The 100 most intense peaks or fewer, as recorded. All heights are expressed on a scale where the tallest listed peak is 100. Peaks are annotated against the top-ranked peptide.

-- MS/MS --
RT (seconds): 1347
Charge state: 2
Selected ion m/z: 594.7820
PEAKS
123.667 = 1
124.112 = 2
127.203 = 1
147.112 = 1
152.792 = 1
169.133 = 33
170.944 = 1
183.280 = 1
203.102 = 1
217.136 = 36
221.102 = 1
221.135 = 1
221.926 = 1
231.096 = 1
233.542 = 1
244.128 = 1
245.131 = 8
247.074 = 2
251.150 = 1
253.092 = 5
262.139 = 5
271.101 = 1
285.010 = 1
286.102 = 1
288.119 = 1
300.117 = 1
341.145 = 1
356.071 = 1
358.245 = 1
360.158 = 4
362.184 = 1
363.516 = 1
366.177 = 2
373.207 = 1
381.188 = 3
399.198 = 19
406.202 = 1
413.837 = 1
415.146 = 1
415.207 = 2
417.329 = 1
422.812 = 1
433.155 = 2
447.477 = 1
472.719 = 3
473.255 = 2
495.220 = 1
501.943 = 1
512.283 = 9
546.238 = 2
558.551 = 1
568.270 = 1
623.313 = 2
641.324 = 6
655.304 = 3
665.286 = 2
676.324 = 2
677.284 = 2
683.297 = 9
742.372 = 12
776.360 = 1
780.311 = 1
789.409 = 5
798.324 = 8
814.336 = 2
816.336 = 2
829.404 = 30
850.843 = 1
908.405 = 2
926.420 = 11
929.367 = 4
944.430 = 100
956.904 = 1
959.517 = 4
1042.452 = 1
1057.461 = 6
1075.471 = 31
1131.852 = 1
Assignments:
147.112,y1
262.139,y2
399.198,y3
512.283,y4
641.324,y5
742.372,y6
829.404,y7
415.207,y7²⁺
944.430,y8
472.719,y8²⁺
1075.471,y9
245.131,b2
360.158,b3
677.284,b6
1042.452,b9
244.128,y2-H2O
381.188,y3-H2O
623.313,y5-H2O
406.202,y7-H2O²⁺
926.420,y8-H2O
1057.461,y9-H2O
217.136,a2
203.102,int TE-CO
231.096,int TE
247.074,int MD
251.150,int LH
253.092,int HD
366.177,int LHD
433.155,int DSTE
495.220,int ELHD
Sequence: LMDSTELHDK
Reliability: 0.99
Modifications: none
Calculated mass: 1187.5492 Da
Backbone bonds with an ion: 9 of 9
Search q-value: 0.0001
Protein: Putative pyridoxal phosphate-dependent acyltransferase (SAV0550, P60121)
Residues: 290-299
Species: Staphylococcus aureus

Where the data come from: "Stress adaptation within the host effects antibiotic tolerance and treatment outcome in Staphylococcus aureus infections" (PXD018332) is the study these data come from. Sample: Staphylococcus aureus. Sample conditions: extract: insoluble protein fraction, trypsin digest. Protein digestion was performed with trypsin. The measurements were made on Q Exactive.